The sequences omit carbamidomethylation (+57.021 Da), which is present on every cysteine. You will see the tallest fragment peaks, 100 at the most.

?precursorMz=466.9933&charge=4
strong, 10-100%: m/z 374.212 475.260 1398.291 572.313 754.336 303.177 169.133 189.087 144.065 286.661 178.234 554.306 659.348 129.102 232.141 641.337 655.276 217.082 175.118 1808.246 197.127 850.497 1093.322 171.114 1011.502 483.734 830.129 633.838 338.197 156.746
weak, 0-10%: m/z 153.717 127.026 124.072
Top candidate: DTETHAVKPVQSPTAAGR
How sure: probable, 95%
Modified residues: none
Elemental formula: C78H129N25O28
Calculated monoisotopic mass: 1863.9439 Da
Mass error: +0.1 ppm
Matched intensity: 69%
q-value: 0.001
Observed mass: 1863.944 Da
Residues whose order the peaks leave open: D1-T2, E3-A6, K8-Q11
Annotation: int(PV-CO) = 169.133, int(AV) = 171.114, y(1) = 175.118, a(2) = 189.087, int(PV) = 197.127, b(2) = 217.082, y(2) = 232.141, y(6)++ = 286.661, y(3) = 303.177, y(4) = 374.212, y(5) = 475.260, y(6)-H2O = 554.306, y(6) = 572.313, y(7)-H2O = 641.337, b(6) = 655.276, y(7) = 659.348, b(7) = 754.336

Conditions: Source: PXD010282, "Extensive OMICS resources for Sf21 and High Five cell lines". Species listed for the study: Spodoptera frugiperda and Trichoplusia ni. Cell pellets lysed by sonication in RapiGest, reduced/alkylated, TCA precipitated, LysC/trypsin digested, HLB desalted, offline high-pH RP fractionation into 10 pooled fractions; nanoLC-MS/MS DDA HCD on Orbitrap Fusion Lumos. Sample conditions: strain: High Five; material: cells; extract: tryptic peptides, high pH reversed-phase prefractionated; method: MaxQuant Andromeda peak list, HCD FTMS. Protein digestion was performed with trypsin. The peak lists were processed by MaxQuant, which moves fragments of known charge to their 1+ m/z.